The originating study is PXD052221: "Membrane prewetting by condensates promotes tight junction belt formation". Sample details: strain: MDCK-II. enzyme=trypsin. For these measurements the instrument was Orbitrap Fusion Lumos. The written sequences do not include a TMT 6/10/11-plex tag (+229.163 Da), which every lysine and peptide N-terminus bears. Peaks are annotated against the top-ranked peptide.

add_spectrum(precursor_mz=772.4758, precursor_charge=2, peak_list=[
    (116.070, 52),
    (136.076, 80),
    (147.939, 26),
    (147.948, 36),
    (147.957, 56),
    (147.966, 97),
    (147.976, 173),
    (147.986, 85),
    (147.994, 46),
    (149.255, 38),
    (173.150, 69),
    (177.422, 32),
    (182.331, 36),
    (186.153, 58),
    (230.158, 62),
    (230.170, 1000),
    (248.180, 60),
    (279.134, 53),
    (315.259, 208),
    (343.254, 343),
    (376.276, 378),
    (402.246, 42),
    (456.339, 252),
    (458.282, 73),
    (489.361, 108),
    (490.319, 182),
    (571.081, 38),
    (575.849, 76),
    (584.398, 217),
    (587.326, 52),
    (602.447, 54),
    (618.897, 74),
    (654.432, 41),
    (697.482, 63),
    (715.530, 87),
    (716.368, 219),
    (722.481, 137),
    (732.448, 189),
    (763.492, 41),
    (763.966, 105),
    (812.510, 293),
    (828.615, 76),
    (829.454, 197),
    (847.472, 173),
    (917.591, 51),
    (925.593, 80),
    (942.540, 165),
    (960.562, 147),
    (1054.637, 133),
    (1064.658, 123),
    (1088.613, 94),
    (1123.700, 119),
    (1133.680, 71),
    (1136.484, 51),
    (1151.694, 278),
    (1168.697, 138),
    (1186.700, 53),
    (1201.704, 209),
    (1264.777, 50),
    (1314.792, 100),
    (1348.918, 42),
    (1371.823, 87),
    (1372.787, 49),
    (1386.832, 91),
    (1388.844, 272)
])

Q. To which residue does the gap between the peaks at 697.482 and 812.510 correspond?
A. The residue mass of aspartate (D) is 115.027, which matches the gap of 115.028.

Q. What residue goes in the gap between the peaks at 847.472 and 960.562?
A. The gap comes to 113.090. The residue that fits is leucine or isoleucine (L/I), residue mass 113.084.

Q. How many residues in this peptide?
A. 9 residues.

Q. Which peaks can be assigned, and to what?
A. 230.170 is cleaved tag | 376.276 is y_1 | 343.254 is b_1 | 812.510 is b_5 | 456.339 is b_2 | 584.398 is b_3 | 1201.704 is y_8 | 315.259 is a_1 | 732.448 is y_4 | 490.319 is y_2 | 847.472 is y_5 | 942.540 is y_6-H2O | 960.562 is y_6 | 1054.637 is b_7 | 763.966 is precursor-NH3^2+ | 1088.613 is y_7 | 925.593 is b_6 | 697.482 is b_4

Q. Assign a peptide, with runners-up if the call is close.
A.
* ILQLDLENK [confident]

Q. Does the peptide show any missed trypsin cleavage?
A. No.

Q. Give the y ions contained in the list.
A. y1, y2, y4, y5, y6, y7 and y8.